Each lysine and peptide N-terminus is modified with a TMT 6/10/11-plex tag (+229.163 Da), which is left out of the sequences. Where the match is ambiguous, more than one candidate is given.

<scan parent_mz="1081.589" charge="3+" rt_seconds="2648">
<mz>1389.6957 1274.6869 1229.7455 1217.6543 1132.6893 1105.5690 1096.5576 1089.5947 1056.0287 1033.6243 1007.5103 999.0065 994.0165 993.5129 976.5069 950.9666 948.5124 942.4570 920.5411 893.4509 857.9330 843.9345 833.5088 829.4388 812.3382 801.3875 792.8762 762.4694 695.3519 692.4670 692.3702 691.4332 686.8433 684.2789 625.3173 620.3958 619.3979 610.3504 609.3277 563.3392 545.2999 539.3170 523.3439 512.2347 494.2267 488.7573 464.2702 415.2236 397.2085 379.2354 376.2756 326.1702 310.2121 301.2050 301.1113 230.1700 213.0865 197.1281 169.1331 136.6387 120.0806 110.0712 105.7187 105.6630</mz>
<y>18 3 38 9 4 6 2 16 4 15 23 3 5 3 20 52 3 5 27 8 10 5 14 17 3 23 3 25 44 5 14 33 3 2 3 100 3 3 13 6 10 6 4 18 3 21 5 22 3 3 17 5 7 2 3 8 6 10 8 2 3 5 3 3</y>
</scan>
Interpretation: AYVEHFIQGDPDLADLPVLSAAAPFK
Reliability: high, 90%
Molecular formula: C146[13C]8H234N32[15N]2O42
Calculated mass: 3241.7429 Da
Backbone bonds with an ion: 22 of 25
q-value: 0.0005
Order not shown by the fragments: E4-H5, G9-D10, P11-D12
Fragment ions:
* 376.2756 = y1
* 523.3439 = y2
* 620.3958 = y3
* 691.4332 = y4
* 762.4694 = y5
* 833.5088 = y6
* 920.5411 = y7
* 1033.6243 = y8
* 1132.6893 = y9
* 1229.7455 = y10
* 301.2050 = b1
* 464.2702 = b2
* 563.3392 = b3
* 829.4388 = b5
* 415.2236 = b5++
* 976.5069 = b6
* 488.7573 = b6++
* 1089.5947 = b7
* 545.2999 = b7++
* 1217.6543 = b8
* 609.3277 = b8++
* 1389.6957 = b10
* 695.3519 = b10++
* 801.3875 = b12++
* 857.9330 = b13++
* 893.4509 = b14++
* 950.9666 = b15++
* 1007.5103 = b16++
* 1056.0287 = b17++
* 1105.5690 = b18++
* 686.8433 = b10-NH3++
* 792.8762 = b12-NH3++
* 942.4570 = b15-NH3++
* 1096.5576 = b18-H2O++
* 948.5124 = a6
* 169.1331 = internal PV-CO
* 197.1281 = internal PV
* 213.0865 = internal DP
* 301.1113 = internal QGD
* 310.2121 = internal LPV
* 326.1702 = internal PDL
* 397.2085 = internal PDLA
* 512.2347 = internal PDLAD
* 539.3170 = internal PVLSAA
* 625.3173 = internal PDLADL
* 110.0712 = Imm-H
* 120.0806 = Imm-F
* 230.1700 = cleaved tag

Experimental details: Enzyme: trypsin. The spectra were recorded with HCD fragmentation.